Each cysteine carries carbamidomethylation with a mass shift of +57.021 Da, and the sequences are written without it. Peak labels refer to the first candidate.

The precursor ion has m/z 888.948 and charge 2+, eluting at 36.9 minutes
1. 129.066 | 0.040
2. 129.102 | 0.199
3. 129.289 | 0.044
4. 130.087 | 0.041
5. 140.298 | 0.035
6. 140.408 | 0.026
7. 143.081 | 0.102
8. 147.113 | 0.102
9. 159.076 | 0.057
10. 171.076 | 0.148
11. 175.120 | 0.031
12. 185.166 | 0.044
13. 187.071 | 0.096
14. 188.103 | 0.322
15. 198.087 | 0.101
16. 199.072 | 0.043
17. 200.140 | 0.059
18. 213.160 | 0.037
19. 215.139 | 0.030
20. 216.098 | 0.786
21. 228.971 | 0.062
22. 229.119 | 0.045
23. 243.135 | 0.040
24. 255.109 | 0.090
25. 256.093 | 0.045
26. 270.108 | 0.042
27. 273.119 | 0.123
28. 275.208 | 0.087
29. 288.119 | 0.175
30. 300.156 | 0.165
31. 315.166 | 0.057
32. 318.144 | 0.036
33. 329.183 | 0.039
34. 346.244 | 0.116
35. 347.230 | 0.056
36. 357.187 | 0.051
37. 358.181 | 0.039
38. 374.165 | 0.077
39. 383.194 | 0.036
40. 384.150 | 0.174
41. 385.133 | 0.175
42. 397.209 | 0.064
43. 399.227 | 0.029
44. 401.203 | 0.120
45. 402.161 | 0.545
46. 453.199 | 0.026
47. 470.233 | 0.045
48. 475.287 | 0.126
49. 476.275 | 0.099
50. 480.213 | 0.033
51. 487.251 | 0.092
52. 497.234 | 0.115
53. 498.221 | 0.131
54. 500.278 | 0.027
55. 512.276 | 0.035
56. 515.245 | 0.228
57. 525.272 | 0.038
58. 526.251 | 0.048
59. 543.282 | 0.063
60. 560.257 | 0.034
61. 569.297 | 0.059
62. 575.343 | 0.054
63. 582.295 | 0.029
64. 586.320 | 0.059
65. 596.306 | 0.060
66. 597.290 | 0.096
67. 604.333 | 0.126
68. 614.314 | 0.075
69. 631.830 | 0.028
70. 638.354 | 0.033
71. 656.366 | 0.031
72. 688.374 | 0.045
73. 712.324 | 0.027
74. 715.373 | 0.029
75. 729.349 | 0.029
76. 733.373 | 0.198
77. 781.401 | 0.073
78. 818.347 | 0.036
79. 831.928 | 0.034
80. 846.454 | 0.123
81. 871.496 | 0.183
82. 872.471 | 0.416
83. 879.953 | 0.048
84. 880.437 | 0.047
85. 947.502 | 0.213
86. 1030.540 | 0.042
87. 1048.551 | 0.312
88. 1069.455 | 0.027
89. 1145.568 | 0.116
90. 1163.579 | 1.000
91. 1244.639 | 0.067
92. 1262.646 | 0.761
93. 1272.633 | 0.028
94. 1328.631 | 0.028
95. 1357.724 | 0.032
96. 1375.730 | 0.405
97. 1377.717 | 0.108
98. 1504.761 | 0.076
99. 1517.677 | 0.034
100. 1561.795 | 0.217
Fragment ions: 147.11 [y1 +K] | 275.21 [y2 +K] | 346.24 [y3 +A] | 475.29 [y4 +E] | 604.33 [y5 +E] | 733.37 [y6 +E] | 846.45 [y7 +I] | 947.50 [y8 +T] | 1048.55 [y9 +T] | 1163.58 [y10 +D] | 582.30 [y10++] | 1262.65 [y11 +V] | 631.83 [y11++] | 1375.73 [y12 +L] | 688.37 [y12++] | 1504.76 [y13 +E] | 1561.80 [y14 +G] | 781.40 [y14++] | 831.93 [y15++ +T] | 216.10 [b2 +NT] | 273.12 [b3 +G] | 402.16 [b4 +E] | 515.25 [b5 +L] | 614.31 [b6 +V] | 729.35 [b7 +D] | 129.10 [y1-H2O] | 130.09 [y1-NH3] | 586.32 [y5-H2O] | 1030.54 [y9-H2O] | 1145.57 [y10-H2O] | 1244.64 [y11-H2O] | 1357.72 [y12-H2O] | 198.09 [b2-H2O] | 199.07 [b2-NH3] | 255.11 [b3-H2O] | 256.09 [b3-NH3] | 384.15 [b4-H2O] | 385.13 [b4-NH3] | 497.23 [b5-H2O] | 498.22 [b5-NH3] | 596.31 [b6-H2O] | 597.29 [b6-NH3] | 188.10 [a2] | 374.17 [a4] | 487.25 [a5] | 880.44 [prec-NH3++] | 159.08 [internal-TG] | 185.17 [internal-LV-CO] | 187.07 [internal-GE] | 200.14 [internal-AK] | 213.16 [internal-LV] | 215.14 [internal-TI] | 243.14 [internal-EL] | 270.11 [internal-TGE-H2O] | 288.12 [internal-TGE] | 300.16 [internal-GEL] | 329.18 [internal-EAK] | 401.20 [internal-TGEL]
Proposed peptides:
1) NTGELVDTTIEEEAKK, probability 0.99
Theoretical neutral mass: 1775.8789 Da; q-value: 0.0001; Observed mass: 1775.881 Da; Residues the ladder does not order: none

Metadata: Sample conditions: organism: Metallosphaera javensis; material: whole cells; treatment: none (host monoculture). Proteolysis was carried out with trypsin. Fragmentation by HCD; spectra measured on Orbitrap Exploris 480.